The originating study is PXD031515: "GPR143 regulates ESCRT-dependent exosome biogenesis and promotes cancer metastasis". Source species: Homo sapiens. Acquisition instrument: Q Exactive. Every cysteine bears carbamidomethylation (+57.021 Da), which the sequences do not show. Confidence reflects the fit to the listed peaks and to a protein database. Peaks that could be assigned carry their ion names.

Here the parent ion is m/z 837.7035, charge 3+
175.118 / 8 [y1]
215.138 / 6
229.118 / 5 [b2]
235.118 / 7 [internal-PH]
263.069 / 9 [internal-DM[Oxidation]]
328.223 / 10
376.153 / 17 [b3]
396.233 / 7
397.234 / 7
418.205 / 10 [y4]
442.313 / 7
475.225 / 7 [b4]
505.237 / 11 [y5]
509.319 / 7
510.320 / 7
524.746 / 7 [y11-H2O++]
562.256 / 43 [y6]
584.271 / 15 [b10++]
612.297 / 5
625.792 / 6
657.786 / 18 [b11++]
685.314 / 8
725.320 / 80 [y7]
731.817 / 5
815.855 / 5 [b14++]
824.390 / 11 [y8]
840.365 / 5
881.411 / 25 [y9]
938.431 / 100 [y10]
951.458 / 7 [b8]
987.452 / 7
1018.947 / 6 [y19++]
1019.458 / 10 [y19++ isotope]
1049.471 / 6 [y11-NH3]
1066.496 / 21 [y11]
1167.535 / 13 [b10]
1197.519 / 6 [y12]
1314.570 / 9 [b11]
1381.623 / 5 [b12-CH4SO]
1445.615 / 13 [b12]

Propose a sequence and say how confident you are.
LDM[Oxidation]VPHLETDM[Oxidation]MQGGVYGSGGER
Estimated confidence: 0.98

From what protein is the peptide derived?
A-kinase anchor protein 8-like (AKAP8L, Q9ULX6), residues 99 to 121.